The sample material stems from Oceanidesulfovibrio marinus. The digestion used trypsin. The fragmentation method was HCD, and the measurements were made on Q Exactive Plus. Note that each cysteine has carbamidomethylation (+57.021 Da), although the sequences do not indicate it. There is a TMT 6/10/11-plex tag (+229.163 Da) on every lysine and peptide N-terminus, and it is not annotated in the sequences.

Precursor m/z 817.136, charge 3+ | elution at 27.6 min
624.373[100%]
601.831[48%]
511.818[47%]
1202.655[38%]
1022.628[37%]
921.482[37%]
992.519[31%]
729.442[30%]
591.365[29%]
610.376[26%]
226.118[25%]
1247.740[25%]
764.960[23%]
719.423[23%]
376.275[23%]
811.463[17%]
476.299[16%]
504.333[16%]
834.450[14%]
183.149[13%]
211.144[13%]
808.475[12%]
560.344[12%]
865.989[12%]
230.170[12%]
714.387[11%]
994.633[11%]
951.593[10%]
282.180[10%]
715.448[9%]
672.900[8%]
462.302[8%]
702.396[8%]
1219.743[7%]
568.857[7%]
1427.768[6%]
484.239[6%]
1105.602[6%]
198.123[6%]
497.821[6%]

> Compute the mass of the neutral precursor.
Multiplying (m/z − 1.00728) by 3 gives a neutral mass of 2448.386 Da.

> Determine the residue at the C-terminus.
Residue: lysine (K).

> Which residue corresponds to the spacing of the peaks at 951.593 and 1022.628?
The residue mass of alanine (A) is 71.037, which matches the gap of 71.035.

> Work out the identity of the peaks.
y(1) +K	376.275
y(2) +Q	504.333
y(3) +S	591.365
y(4) +Q	719.423
y(5) +D	834.450
y(6) +S	921.482
y(7) +A	992.519
y(8) +L	1105.602
y(9) +P	1202.655
y(9)++	601.831
y(11) +PQ	1427.768
y(11)++	714.387
b(7)	951.593
b(7)++	476.299
b(8) +A	1022.628
b(8)++	511.818
b(9)++ +P	560.344
b(10) +Q	1247.740
b(10)++	624.373
b(11)++ +P	672.900
b(12)++ +L	729.442
b(13)++ +A	764.960
b(14)++ +S	808.475
b(15)++ +D	865.989
y(4)-NH3	702.396
a(8)	994.633
a(10)	1219.743
precursor-NH3+++	811.463
internal PL-CO	183.149
internal PQ-CO	198.123
internal PL	211.144
internal PQ	226.118
internal PLA	282.180
internal PLASD	484.239
cleaved tag	230.170

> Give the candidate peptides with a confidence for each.
LRPGQAVAPQPLASDQSQK
Probability: 99%

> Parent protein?
Efflux RND transporter periplasmic adaptor subunit (DQK91_01460, A0A6P1ZQ27), residues 358 to 376.

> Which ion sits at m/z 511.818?
The peak at m/z 511.818 is assigned to b(8)++, which represents the first 8 residues (LRPGQAVA), charge 2+.

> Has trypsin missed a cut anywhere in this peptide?
Count: 0.

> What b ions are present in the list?
b7, b8, b9, b10, b11, b12, b13, b14 and b15.